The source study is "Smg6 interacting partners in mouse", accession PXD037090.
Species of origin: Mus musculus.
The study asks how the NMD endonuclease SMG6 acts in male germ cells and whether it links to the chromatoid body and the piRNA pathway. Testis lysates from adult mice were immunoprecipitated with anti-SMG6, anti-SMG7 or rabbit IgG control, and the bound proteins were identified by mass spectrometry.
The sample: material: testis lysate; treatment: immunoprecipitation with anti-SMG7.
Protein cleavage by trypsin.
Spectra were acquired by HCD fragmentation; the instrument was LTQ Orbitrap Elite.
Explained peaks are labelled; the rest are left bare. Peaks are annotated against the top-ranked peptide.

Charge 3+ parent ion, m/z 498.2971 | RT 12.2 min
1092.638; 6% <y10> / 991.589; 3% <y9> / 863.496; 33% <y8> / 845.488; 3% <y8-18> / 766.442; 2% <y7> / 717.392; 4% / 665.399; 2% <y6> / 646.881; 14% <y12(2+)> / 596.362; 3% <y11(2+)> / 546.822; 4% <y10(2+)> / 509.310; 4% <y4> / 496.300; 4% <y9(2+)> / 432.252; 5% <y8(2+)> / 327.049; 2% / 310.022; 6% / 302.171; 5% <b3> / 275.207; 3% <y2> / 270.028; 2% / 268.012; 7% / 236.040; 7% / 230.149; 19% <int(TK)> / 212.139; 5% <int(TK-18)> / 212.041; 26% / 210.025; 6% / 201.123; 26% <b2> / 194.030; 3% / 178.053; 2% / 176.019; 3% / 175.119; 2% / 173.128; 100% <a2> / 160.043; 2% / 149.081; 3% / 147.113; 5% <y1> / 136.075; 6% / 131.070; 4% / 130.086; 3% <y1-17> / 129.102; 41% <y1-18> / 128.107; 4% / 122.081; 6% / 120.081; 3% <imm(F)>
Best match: TVTVTKPTGVSFKK (99%)
Chemical formula: C68H117N17O20 | Theoretical neutral mass: 1491.8661 Da | Mass error: +2.3 ppm | Intensity explained: 75% | Protein's organism: Mus musculus